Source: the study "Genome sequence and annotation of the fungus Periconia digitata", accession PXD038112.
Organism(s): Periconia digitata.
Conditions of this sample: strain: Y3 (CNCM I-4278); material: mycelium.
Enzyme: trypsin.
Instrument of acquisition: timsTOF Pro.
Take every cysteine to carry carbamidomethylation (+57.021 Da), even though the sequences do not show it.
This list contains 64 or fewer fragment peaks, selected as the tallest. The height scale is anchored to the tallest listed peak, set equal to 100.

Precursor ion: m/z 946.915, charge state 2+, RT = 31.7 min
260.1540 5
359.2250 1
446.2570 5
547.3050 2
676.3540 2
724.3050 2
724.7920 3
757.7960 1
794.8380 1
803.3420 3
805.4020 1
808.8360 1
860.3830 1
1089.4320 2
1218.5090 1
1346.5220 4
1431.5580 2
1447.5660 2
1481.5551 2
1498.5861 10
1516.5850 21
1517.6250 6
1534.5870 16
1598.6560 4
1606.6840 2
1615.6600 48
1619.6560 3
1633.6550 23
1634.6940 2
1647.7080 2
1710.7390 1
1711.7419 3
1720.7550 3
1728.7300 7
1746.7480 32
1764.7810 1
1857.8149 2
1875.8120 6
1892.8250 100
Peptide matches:
* EGNDLYHEMQETSVIQ (90%)
Mods: none
Matched intensity: 81%
Organism: Periconia digitata
Order not shown by the fragments: E1-M9
Peak identities:
  260.1540 y2
  359.2250 y3
  446.2570 y4
  547.3050 y5
  676.3540 y6
  1089.4320 b9
  1346.5220 b11
  1447.5660 b12
  1534.5870 b13
  1633.6550 b14
  1746.7480 b15
  1516.5850 b13-H2O
  1615.6600 b14-H2O
  1728.7300 b15-H2O
  1892.8250 p